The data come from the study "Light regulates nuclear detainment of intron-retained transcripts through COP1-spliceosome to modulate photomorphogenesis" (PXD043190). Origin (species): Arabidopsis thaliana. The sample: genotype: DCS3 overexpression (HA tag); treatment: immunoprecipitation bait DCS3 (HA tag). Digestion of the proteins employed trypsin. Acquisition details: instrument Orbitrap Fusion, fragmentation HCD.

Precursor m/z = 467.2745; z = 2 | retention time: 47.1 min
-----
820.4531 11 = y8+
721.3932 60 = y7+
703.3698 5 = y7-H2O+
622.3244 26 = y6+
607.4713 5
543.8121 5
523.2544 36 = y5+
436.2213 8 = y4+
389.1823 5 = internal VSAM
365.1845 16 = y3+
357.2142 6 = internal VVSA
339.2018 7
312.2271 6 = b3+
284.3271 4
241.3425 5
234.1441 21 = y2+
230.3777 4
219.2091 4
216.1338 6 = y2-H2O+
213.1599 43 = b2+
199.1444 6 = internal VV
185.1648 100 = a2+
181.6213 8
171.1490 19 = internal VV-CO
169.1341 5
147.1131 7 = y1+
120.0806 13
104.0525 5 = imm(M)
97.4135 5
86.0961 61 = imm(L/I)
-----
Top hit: LVVVSAMSK (confidence 0.99)
Chemical formula: C41H76N10O12S | Calculated mass: 932.5365 Da | Precursor mass error: -2.2 ppm | Share of listed intensity explained: 87% | Bonds covered: 8 of 8